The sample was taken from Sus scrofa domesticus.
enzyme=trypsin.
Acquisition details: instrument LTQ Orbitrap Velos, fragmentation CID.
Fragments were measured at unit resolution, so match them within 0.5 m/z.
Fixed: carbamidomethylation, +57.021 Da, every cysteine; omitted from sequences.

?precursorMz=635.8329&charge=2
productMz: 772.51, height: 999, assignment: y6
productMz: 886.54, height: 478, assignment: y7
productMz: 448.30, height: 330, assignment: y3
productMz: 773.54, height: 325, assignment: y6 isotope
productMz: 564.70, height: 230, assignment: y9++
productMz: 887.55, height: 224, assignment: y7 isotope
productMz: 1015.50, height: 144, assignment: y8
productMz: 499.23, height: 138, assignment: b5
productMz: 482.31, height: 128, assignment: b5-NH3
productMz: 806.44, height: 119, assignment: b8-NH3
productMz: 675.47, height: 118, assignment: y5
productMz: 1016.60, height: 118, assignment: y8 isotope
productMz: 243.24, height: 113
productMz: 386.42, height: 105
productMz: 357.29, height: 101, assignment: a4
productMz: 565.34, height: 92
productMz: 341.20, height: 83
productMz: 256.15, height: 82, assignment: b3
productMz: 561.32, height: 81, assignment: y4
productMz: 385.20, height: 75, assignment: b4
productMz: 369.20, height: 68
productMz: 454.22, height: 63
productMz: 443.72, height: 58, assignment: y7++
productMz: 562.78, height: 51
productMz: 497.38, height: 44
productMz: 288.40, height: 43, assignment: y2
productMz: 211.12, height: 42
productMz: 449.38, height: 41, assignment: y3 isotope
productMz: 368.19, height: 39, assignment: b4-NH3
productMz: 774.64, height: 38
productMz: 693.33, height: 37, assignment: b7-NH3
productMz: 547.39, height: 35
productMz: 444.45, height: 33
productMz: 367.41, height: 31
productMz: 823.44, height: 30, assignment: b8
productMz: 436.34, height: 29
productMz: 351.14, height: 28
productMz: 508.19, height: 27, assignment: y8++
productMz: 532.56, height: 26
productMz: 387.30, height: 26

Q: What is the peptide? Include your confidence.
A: {"AAIENPNLCLR": 0.99}

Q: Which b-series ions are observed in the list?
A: b3, b4, b5 and b8.

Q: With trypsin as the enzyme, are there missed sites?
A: None present.

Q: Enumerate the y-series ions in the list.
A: y2, y3, y4, y5, y6, y7, y8 and y9.

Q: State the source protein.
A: Transmembrane protein 190 (TMEM190, A0A8D1UJD2), residues 47 to 57; number of other genes with the same peptide: 1.